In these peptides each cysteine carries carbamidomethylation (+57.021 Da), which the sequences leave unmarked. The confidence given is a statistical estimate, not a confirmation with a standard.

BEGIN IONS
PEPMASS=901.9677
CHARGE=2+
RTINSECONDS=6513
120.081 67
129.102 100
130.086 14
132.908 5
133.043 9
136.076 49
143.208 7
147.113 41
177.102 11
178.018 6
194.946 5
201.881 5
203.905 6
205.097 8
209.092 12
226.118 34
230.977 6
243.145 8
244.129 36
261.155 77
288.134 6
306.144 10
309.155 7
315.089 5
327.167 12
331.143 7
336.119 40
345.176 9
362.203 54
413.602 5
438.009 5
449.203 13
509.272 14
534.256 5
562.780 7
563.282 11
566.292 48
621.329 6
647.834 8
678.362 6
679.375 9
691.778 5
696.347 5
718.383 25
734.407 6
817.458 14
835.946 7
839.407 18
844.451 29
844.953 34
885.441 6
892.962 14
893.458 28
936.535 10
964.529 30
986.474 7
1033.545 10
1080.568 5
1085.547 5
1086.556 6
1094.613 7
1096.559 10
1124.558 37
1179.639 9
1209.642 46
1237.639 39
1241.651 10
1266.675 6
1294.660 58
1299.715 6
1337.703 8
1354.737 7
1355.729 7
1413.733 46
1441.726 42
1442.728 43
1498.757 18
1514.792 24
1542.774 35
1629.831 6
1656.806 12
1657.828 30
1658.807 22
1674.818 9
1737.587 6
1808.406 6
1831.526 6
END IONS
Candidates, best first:
1) DGYLLRVFCIGFTNK	near certain
Modified residues: only the fixed ones
Elemental formula: C83H127N21O22S
Calculated monoisotopic mass: 1801.9185 Da
Precursor error: +1.3 ppm
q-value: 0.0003
Taxon: Trichoplusia ni
Specificity: one end was not made by the enzyme
Stretches of unproven order: G2-Y3
Fragment ions: 120.081 is F immonium; 129.102 is y1-H2O; 130.086 is y1-NH3; 133.043 is C(cam) immonium; 136.076 is Y immonium; 147.113 is y1; 177.102 is internal GF-CO; 205.097 is internal GF; 243.145 is y2-H2O; 244.129 is y2-NH3; 261.155 is y2; 288.134 is internal GFT-H2O; 306.144 is internal GFT; 331.143 is internal CIG; 336.119 is b3; 345.176 is y3-NH3; 362.203 is y3; 449.203 is b4; 509.272 is y4; 562.780 is b9 2+; 566.292 is y5; 621.329 is y10 2+; 647.834 is b11 2+; 679.375 is y6; 718.383 is b6; 734.407 is y12 2+; 817.458 is b7; 835.946 is y14-NH3 2+; 839.407 is y7; 844.451 is y14 2+; 844.953 is y14 2+ iso1; 892.962 is prec-H2O 2+; 893.458 is prec-NH3 2+; 936.535 is a8; 964.529 is b8; 986.474 is y8; 1085.547 is y9; 1086.556 is y9 iso1; 1096.559 is a9; 1124.558 is b9; 1209.642 is a10; 1237.639 is b10; 1241.651 is y10; 1294.660 is b11; 1337.703 is y11-NH3; 1354.737 is y11; 1355.729 is y11 iso1; 1413.733 is a12; 1441.726 is b12; 1442.728 is b12 iso1; 1542.774 is b13; 1656.806 is b14

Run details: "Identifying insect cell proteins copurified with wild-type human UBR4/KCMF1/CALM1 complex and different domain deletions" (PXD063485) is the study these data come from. The biological source of the sample is Trichoplusia ni. Digestion enzyme: trypsin. These are HCD spectra acquired on Orbitrap Exploris 480.